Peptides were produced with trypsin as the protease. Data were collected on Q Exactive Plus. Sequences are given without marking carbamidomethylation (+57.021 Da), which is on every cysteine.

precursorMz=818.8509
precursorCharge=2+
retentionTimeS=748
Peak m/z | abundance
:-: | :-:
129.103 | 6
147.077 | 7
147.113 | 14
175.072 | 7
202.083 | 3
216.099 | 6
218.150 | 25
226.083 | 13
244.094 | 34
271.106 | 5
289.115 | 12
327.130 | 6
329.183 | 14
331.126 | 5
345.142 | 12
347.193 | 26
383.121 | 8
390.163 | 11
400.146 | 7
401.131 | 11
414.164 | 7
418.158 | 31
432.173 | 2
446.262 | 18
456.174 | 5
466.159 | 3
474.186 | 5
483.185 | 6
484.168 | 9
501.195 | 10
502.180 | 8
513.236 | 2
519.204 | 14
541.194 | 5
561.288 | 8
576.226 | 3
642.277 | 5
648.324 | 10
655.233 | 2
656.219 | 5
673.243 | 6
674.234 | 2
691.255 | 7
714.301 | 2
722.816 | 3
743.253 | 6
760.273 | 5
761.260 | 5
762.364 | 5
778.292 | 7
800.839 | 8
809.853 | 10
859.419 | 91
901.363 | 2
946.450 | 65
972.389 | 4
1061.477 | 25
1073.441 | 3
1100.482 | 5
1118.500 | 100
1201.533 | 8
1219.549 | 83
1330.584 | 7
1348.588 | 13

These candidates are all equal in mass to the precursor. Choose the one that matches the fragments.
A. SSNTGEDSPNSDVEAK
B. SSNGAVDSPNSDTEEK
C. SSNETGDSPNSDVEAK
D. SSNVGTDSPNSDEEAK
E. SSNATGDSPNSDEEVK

C - SSNETGDSPNSDVEAK. In terms of matched b and y ions, the counts are 17 for A, 4 for B, 20 for C, 6 for D and 4 for E.

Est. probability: 0.99
Assigned peaks: y1-18 at 129.103; a2 at 147.077; y1 at 147.113; b2 at 175.072; int(SN) at 202.083; int(NE-28) at 216.099; y2 at 218.150; int(NE-18) at 226.083; int(NE) at 244.094; b3-18 at 271.106; b3 at 289.115; int(NET-18) at 327.130; y3-18 at 329.183; int(SNE) at 331.126; int(NET) at 345.142; y3 at 347.193; a4 at 390.163; b4-18 at 400.146; b4-17 at 401.131; int(DSPN) at 414.164; b4 at 418.158; int(SNET) at 432.173; y4 at 446.262; b5-18 at 501.195; b5-17 at 502.180; b5 at 519.204; y5 at 561.288; b6 at 576.226; int(PNSDVE) at 642.277; y6 at 648.324; b7-18 at 673.243; b7-17 at 674.234; b7 at 691.255; y14-18(2+) at 722.816; b8-18 at 760.273; b8-17 at 761.260; y7 at 762.364; b8 at 778.292; prec-18(2+) at 809.853; y8 at 859.419; y9 at 946.450; y10 at 1061.477; y11-18 at 1100.482; y11 at 1118.500; y12-18 at 1201.533; y12 at 1219.549; y13-18 at 1330.584; y13 at 1348.588